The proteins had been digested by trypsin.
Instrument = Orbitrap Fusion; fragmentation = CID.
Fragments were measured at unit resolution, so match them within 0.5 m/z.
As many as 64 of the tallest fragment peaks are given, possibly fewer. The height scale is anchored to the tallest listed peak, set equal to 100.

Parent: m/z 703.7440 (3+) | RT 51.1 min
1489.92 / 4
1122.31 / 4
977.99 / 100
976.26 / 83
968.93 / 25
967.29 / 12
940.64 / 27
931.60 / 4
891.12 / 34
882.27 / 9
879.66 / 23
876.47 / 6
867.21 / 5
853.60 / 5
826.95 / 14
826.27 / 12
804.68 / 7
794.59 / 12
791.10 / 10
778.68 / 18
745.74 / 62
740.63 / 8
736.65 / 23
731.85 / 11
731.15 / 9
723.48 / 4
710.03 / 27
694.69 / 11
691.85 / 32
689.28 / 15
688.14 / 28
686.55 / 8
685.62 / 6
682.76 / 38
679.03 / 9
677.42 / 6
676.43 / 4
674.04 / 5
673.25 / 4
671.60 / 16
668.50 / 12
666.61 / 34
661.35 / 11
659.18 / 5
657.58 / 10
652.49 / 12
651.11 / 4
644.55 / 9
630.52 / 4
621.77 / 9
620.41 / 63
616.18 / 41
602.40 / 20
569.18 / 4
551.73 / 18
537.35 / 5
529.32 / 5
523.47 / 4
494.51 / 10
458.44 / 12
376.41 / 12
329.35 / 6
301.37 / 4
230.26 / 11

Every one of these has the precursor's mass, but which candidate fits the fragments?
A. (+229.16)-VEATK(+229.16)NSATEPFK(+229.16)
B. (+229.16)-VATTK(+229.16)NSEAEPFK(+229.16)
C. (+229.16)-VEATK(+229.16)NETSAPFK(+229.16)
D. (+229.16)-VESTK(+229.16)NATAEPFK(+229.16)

The answer is (+229.16)-VEATK(+229.16)NETSAPFK(+229.16), option C.

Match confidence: confident, 99%
Marked peaks:
m/z 301.37: a1
m/z 329.35: b1
m/z 376.41: y1
m/z 458.44: b2
m/z 523.47: y2
m/z 529.32: b3
m/z 551.73: b6^2 or y11^3
m/z 602.40: a4 or y3-18
m/z 616.18: b7^2
m/z 620.41: y3
m/z 630.52: b4
m/z 657.58: b8-18^2
m/z 666.61: b8^2
m/z 691.85: y4
m/z 710.03: b9^2
m/z 736.65: b10-18^2
m/z 740.63: y9^2
m/z 745.74: b10^2
m/z 778.68: y5
m/z 791.10: y10^2
m/z 826.95: y11^2
m/z 879.66: y6
m/z 882.27: y12-18^2
m/z 891.12: y12^2
m/z 1489.92: b10